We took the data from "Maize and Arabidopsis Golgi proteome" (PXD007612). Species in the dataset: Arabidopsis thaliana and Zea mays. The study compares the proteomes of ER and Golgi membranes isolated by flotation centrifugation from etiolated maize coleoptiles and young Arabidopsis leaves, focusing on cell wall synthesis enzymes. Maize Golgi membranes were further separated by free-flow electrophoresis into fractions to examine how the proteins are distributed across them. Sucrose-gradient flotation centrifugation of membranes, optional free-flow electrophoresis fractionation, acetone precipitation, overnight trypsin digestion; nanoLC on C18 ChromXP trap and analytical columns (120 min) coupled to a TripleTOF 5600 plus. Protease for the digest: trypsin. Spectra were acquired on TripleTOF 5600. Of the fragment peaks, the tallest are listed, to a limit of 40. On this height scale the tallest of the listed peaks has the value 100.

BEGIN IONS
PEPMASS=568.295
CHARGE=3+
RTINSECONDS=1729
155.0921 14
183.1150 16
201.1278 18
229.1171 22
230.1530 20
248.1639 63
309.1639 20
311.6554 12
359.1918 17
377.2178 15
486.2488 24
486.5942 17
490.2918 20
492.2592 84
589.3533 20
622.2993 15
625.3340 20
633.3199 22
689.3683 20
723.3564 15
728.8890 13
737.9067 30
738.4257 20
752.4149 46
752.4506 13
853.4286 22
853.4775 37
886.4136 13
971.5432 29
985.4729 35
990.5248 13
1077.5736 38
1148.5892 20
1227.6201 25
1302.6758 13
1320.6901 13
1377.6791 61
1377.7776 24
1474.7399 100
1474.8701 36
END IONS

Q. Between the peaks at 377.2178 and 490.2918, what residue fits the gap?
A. The difference is 113.0740, which corresponds to leucine or isoleucine (L/I), residue mass 113.0841.

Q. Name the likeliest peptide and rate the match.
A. LDPGATASHTYVLETK, probability 99%

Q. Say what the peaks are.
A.
m/z 248.1639: y2 +TK
m/z 377.2178: y3 +E
m/z 490.2918: y4 +L
m/z 589.3533: y5 +V
m/z 752.4149: y6 +Y
m/z 853.4775: y7 +T
m/z 990.5248: y8 +H
m/z 1077.5736: y9 +S
m/z 1148.5892: y10 +A
m/z 625.3340: y11++ +T
m/z 1320.6901: y12 +A
m/z 1377.6791: y13 +G
m/z 689.3683: y13++
m/z 1474.7399: y14 +P
m/z 737.9067: y14++
m/z 492.2592: y14+++
m/z 229.1171: b2 +LD
m/z 230.1530: y2-H2O
m/z 359.1918: y3-H2O
m/z 1302.6758: y12-H2O
m/z 728.8890: y14-H2O++
m/z 201.1278: a2